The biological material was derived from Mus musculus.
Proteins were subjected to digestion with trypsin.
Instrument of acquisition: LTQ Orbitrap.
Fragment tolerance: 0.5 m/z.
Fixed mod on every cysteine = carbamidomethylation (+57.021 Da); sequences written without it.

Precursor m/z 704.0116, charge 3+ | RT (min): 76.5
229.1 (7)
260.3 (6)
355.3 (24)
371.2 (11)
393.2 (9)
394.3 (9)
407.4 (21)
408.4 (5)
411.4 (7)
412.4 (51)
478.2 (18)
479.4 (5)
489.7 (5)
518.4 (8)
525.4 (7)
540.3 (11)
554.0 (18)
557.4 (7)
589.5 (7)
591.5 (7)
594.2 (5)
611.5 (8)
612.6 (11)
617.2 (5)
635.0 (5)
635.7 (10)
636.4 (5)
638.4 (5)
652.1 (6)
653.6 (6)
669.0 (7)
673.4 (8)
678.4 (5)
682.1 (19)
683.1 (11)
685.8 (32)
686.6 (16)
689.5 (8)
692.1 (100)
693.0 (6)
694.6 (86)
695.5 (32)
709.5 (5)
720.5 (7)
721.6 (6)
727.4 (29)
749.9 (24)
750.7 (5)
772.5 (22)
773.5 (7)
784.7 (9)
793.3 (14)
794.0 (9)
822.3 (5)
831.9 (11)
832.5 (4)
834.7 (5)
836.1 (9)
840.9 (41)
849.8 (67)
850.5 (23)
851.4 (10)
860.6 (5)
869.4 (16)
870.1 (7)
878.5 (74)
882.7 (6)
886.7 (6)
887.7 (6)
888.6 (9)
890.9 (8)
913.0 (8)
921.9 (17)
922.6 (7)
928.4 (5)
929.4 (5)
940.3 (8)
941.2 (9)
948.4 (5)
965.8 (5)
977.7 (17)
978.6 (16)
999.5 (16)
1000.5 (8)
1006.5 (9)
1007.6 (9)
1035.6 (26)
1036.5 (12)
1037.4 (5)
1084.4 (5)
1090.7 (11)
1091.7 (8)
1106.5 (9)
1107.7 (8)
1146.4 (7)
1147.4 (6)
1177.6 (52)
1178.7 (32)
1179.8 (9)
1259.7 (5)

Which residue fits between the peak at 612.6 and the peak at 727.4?
The interval measures 114.8 and matches aspartate (D), residue mass 115.0.

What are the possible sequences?
- EHAPSIIFMDEIDSIGSSR[+6.0201]: 99%

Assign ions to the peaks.
355.3  y3
412.4  y4
525.4  y5
612.6  y6
727.4  y7
682.1  y12++
692.1  b12++
749.9  b13++
849.8  b15++
878.5  b16++
921.9  b17++
965.8  b18++
394.3  y4-H2O
709.5  y7-H2O
784.7  b14-H2O++
913.0  b17-H2O++
635.7  b6 or b11++
840.9  y8 or b15-H2O++

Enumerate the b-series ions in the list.
b12, b13, b15, b16, b17 and b18.